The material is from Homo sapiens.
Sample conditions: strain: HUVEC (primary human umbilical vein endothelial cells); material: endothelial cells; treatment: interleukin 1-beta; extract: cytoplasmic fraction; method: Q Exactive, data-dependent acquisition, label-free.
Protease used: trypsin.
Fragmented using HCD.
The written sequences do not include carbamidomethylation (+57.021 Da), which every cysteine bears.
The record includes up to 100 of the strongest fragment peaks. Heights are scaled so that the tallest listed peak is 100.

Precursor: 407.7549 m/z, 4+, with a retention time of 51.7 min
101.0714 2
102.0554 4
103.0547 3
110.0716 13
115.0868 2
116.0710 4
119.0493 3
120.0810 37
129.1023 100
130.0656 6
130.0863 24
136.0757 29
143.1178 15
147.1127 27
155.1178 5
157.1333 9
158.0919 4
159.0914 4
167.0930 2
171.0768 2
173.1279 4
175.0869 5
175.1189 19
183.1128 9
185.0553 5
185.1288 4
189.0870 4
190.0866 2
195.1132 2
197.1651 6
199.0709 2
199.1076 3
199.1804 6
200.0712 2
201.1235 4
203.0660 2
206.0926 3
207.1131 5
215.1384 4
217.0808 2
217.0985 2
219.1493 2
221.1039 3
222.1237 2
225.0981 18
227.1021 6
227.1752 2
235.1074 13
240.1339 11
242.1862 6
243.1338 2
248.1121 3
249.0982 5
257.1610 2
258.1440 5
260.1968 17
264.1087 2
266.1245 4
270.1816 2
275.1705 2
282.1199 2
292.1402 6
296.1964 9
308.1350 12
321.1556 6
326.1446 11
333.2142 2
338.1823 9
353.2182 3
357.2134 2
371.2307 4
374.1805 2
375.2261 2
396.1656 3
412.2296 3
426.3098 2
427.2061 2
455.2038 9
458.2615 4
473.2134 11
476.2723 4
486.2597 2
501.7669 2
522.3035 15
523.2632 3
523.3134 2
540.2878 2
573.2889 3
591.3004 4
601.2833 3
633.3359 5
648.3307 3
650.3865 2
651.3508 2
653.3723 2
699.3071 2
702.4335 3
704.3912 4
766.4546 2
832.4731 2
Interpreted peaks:
m/z 147.1127: y1+
m/z 260.1968: y2+
m/z 375.2261: y3+
m/z 476.2723: y4+
m/z 591.3004: y5+
m/z 704.3912: y6+
m/z 832.4731: y7+
m/z 426.3098: b4+
m/z 129.1023: y1-H2O+
m/z 130.0863: y1-NH3+
m/z 242.1862: y2-H2O+
m/z 357.2134: y3-H2O+
m/z 458.2615: y4-H2O+
m/z 573.2889: y5-H2O+
m/z 183.1128: b2-NH3+
m/z 296.1964: b3-NH3+
m/z 102.0554: imm E
Best candidate: KALLKLEKLDTDLK 99%
Mods: none; Monoisotopic mass: 1626.9920 Da; Matched intensity: 33%; Precursor neutral mass: 1626.990 Da